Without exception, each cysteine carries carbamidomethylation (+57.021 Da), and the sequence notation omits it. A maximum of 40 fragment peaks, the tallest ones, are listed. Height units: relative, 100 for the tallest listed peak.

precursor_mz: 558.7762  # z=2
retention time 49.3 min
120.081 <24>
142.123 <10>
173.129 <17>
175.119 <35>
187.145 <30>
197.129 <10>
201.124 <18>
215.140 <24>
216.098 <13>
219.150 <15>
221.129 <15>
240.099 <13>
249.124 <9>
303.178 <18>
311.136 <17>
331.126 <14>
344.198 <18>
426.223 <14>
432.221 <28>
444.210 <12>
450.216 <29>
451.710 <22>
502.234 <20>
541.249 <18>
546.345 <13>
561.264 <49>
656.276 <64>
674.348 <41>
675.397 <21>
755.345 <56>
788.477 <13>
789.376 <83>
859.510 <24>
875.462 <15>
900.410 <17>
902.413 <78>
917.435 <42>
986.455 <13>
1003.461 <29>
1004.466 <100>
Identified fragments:
| m/z | ion |
|---|---|
| 902.413 | y7 |
| 656.276 | y5 |
| 755.345 | y6 |
| 175.119 | y1 |
| 187.145 | a2 |
| 1003.461 | y8 |
| 120.081 | Imm-F |
| 215.140 | b2 |
| 451.710 | y7 2+ |
| 502.234 | y8 2+ |
| 541.249 | y4 |
| 344.198 | b3-H2O |
| 221.129 | internal TF-CO |
| 426.223 | y3 |
| 197.129 | b2-H2O |
| 249.124 | internal TF |
First choice: ITFVDDNHR
Confidence: almost certain
Also possible: none
PTMs: none | Formula: C48H73N15O16 | Theoretical neutral mass: 1115.5360 Da | Share of listed intensity explained: 42% | Bond coverage: 7 of 8 | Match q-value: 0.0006 | Organism: Rhizobium etli | Neutral mass: 1115.538 Da
Probable co-eluting peptide: ISQDLEEAGR [z=2] - b2 201.124, y3 303.178, y4 432.221, b4 444.210, y5 561.264, y6 674.348, y7 789.376, y8 917.435, y9 1004.466

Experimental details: In terms of species, the sample is from Rhizobium etli CFN 42. Recorded for this sample: strain: CFN42; material: free-living cells; setting: free-living culture; time: 6 h growth; medium: minimal medium with ammonium chloride and succinate. Protease for the digest: trypsin. The instrument was LTQ, and the fragmentation method was HCD.